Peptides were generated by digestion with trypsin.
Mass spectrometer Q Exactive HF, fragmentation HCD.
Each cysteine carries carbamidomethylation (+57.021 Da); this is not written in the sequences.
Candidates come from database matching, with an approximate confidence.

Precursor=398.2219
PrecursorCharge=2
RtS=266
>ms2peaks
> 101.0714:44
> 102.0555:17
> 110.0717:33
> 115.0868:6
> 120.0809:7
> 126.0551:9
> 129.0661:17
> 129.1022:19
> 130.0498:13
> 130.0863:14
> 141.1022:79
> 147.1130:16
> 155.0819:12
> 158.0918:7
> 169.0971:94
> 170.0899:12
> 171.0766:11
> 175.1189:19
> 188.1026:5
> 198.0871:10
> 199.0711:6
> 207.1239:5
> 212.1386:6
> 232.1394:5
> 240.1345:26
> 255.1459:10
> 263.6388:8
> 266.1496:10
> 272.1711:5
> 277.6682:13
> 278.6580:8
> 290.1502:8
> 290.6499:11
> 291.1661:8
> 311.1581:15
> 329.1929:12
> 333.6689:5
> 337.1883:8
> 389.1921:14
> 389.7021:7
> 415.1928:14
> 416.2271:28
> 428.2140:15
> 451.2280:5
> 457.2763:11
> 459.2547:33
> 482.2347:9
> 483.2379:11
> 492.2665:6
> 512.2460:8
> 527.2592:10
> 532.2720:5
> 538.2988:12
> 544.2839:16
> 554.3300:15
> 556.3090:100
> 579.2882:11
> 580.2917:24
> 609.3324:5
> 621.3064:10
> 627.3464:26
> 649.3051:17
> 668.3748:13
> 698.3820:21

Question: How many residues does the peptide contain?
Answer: Residues: 9.

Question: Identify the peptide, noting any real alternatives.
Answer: PAAPPAGSK (confident, 99%)

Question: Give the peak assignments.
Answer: [(101.0714, "internal-AG-CO"), (129.0661, "internal-AG"), (129.1022, "y1-H2O"), (130.0863, "y1-NH3"), (141.1022, "a2"), (147.1130, "y1"), (169.0971, "b2"), (212.1386, "a3"), (240.1345, "b3"), (266.1496, "internal-APP"), (278.6580, "y6++"), (291.1661, "y3"), (337.1883, "b4"), (416.2271, "b5-H2O"), (459.2547, "y5"), (538.2988, "y6-H2O"), (544.2839, "b7-H2O"), (556.3090, "y6"), (609.3324, "y7-H2O"), (627.3464, "y7"), (698.3820, "y8")]

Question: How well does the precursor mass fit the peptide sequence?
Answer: The expected m/z is 398.2216, making the error +0.7 ppm.

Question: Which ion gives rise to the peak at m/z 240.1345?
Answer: Assignment for m/z 240.1345: b3, i.e. the first 3 residues (PAA), charge 1+.